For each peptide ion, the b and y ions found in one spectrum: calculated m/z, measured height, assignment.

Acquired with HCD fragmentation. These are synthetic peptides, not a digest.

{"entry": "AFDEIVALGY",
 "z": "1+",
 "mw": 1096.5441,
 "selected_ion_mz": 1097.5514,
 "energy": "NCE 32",
 "mzs": [182.081, 219.113, 239.103, 334.140, 352.187, 423.224, 463.182, 522.292, 576.266, 675.335, 746.372],
 "intensities": [4, 16, 8, 59, 8, 2, 100, 2, 45, 19, 12],
 "ann": ["y1", "b2", "y2", "b3", "y3", "y4", "b4", "y5", "b5", "b6", "b7"]}

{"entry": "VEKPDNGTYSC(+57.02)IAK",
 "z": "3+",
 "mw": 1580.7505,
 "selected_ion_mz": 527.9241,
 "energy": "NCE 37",
 "mzs": [147.113, 218.150, 229.118, 289.652, 331.234, 357.213, 371.184, 491.265, 569.293, 578.297, 613.280, 677.327, 683.336, 740.357, 741.360, 841.405, 842.408, 899.429, 1004.468, 1013.472, 1128.499, 1225.552],
 "intensities": [44, 56, 30, 2, 24, 2, 4, 37, 8, 100, 19, 9, 4, 10, 79, 4, 15, 12, 2, 11, 8, 20],
 "ann": ["y1", "y2", "b2", "y5++", "y3", "b3", "y6++", "y4", "b5", "y5", "y11++", "y12++", "b6", "b7", "y6", "b8", "y7", "y8", "b9", "y9", "y10", "y11"]}

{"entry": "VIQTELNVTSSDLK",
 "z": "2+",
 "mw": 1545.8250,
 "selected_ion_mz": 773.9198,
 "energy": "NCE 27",
 "mzs": [147.113, 213.160, 260.197, 341.218, 375.224, 442.266, 462.256, 549.288, 553.290, 571.309, 650.336, 667.844, 684.393, 724.386, 749.404, 863.447, 897.504, 976.531, 1105.573, 1206.621, 1334.680],
 "intensities": [15, 48, 22, 37, 7, 11, 11, 26, 19, 15, 74, 26, 7, 7, 26, 67, 7, 78, 41, 100, 44],
 "ann": ["y1", "b2", "y2", "b3", "y3", "b4", "y4", "y5", "y10++", "b5", "y6", "y12++", "b6", "y13++", "y7", "y8", "b8", "y9", "y10", "y11", "y12"]}

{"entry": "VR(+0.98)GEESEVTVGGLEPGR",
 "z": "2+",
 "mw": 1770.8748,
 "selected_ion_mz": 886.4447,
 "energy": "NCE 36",
 "mzs": [175.119, 232.140, 257.161, 314.182, 329.193, 443.225, 458.236, 557.299, 571.320, 628.341, 685.363, 784.431, 885.479, 984.547, 1113.590, 1200.622, 1329.664, 1458.707, 1515.729],
 "intensities": [12, 2, 23, 7, 100, 4, 15, 1, 5, 17, 89, 35, 86, 53, 24, 49, 26, 7, 59],
 "ann": ["y1", "y2", "b2", "b3", "y3", "b4", "y4", "y11++", "y5", "y6", "y7", "y8", "y9", "y10", "y11", "y12", "y13", "y14", "y15"]}